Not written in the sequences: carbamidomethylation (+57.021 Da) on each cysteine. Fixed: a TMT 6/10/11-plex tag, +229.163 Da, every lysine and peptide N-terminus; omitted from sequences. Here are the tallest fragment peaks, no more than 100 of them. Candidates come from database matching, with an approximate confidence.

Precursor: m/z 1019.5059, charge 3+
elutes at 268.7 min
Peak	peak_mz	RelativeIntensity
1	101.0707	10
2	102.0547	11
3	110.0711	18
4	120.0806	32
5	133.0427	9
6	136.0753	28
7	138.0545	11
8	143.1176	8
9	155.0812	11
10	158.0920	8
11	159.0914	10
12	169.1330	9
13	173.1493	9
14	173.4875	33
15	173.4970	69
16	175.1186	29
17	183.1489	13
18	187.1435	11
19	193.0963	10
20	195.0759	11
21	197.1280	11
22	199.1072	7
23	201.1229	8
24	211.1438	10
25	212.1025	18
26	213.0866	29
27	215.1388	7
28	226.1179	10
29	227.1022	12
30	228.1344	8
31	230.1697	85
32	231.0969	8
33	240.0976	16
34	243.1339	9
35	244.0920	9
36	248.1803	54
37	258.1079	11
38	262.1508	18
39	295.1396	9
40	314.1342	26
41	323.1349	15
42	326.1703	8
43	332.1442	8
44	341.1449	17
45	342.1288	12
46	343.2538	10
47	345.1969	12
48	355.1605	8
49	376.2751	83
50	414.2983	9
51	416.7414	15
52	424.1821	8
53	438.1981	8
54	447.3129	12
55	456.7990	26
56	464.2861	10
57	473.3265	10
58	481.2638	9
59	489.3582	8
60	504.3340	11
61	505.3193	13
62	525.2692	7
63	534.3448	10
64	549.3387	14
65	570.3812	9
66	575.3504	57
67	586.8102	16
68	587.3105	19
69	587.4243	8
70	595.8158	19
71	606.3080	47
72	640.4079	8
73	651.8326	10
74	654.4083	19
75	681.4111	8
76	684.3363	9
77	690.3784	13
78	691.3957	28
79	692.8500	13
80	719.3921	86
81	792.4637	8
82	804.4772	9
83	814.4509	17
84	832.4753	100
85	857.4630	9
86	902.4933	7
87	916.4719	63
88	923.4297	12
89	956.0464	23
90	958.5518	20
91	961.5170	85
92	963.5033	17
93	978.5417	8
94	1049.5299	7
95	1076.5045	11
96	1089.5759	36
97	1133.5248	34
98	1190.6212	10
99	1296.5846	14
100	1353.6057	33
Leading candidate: DFNLLEQTETLGIGYGCPEDSLISR 0.99
PTMs: only the fixed ones
Molecular formula: C130[13C]4H211N32[15N]O46S
Error: -1.7 ppm
Explained intensity: 47%
Cleavages seen: 16 of 24
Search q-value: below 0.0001
Peaks accounted for: immonium Q (101.07) | immonium E (102.05) | immonium F (120.08) | immonium C(cam) (133.04) | immonium Y (136.08) | y1-NH3 (158.09) | y1 (175.12) | int GIG (228.13) | intact tag (230.17) | y2 (262.15) | int TET-H2O (314.13) | int TET (332.14) | int PED (342.13) | b1 (345.20) | y5 (575.35) | b3 (606.31) | y6 (690.38) | a4 (691.40) | b4 (719.39) | a5 (804.48) | b5 (832.48) | y8 (916.47) | b6 (961.52) | y9 (1076.50) | b7 (1089.58) | y10 (1133.52) | b8 (1190.62) | y11 (1296.58) | y12 (1353.61)

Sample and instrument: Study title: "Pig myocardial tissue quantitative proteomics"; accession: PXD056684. Organism: Sus scrofa domesticus. Myocardial proteins were digested with trypsin on 30K filters and labelled with TMT10plex. Peptides were separated on a 50 cm C18 nano-column with a 300 min gradient and analysed on an Orbitrap Fusion by DDA with HCD fragmentation. Conditions of this sample: strain: Large White; material: myocardial tissue. Digestion of the proteins employed trypsin. Recorded with HCD fragmentation (instrument: Orbitrap Fusion).